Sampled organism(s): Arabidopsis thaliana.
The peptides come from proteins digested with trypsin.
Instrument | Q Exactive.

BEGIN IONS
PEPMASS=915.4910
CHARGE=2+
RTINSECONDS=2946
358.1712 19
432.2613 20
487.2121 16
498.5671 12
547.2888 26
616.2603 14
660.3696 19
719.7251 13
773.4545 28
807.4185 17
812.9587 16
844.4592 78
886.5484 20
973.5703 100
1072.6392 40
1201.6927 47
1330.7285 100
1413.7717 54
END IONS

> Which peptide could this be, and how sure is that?
1. AAPLM[Oxidation]EEVSLLIDAVSR (prob. 99%)

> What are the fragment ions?
432.2613 -> y4, 547.2888 -> y5, 660.3696 -> y6, 773.4545 -> y7, 844.4592 -> y15++, 886.5484 -> y8, 973.5703 -> y9, 1072.6392 -> y10, 1201.6927 -> y11, 1330.7285 -> y12, 1413.7717 -> y13-CH4SO

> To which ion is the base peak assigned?
The signal at m/z 1330.7285 corresponds to y12, namely the last 12 residues (EEVSLLIDAVSR), charge 1+.

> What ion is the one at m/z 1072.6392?
m/z 1072.6392 is due to y10, that is, the last 10 residues (VSLLIDAVSR), charge 1+.

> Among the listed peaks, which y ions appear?
y4, y5, y6, y7, y8, y9, y10, y11, y12 and y15.